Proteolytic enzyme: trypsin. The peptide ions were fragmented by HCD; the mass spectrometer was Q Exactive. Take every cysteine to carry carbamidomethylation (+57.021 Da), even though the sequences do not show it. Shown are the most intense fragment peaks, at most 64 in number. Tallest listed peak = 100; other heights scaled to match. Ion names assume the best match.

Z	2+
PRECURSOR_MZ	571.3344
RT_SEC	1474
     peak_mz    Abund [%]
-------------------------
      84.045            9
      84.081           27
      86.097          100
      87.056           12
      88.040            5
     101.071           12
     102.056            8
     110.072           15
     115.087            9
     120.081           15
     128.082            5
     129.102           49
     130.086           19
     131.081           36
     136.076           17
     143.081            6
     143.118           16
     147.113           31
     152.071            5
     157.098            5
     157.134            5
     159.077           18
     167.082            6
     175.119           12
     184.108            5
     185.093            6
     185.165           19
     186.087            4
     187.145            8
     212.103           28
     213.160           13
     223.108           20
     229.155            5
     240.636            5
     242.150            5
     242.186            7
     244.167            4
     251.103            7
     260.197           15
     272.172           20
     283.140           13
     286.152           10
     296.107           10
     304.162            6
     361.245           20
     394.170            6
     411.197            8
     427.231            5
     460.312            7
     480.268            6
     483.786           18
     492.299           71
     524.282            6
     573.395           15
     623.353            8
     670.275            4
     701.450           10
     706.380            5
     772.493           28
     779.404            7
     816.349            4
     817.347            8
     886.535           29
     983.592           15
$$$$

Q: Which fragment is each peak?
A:
m/z 147.11: y1+
m/z 260.20: y2+
m/z 361.25: y3+
m/z 460.31: y4+
m/z 573.40: y5+
m/z 701.45: y6+
m/z 772.49: y7+
m/z 886.54: y8+
m/z 983.59: y9+
m/z 492.30: y9++
m/z 159.08: b2+
m/z 129.10: y1-H2O+
m/z 130.09: y1-NH3+
m/z 242.19: y2-H2O+
m/z 483.79: y9-NH3++
m/z 131.08: a2+
m/z 184.11: PN-CO internal
m/z 185.17: LV-CO internal
m/z 186.09: NA internal
m/z 212.10: PN internal
m/z 213.16: LV internal
m/z 242.15: QL internal
m/z 283.14: APN internal
m/z 411.20: PNAQ internal
m/z 427.23: NAQL internal
m/z 524.28: PNAQL internal
m/z 623.35: PNAQLV internal
m/z 84.05: imm. Q-NH3
m/z 84.08: imm. K-NH3
m/z 86.10: imm. L/I
m/z 87.06: imm. N
m/z 101.07: imm. Q

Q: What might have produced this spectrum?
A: SAPNAQLVTIK
Confidence: 0.99

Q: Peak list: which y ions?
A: y1, y2, y3, y4, y5, y6, y7, y8 and y9.

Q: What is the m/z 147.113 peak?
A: The ion at m/z 147.113 is y1+, corresponding to the last residue (K), charge 1+.

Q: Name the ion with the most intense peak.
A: The ion imm. L/I accounts for m/z 86.097: the immonium ion of leucine or isoleucine.

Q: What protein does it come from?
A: Mannitol-specific phosphotransferase enzyme IIA component (mtlA, B0MBD8, Anaerostipes caccae), residues 425 to 435.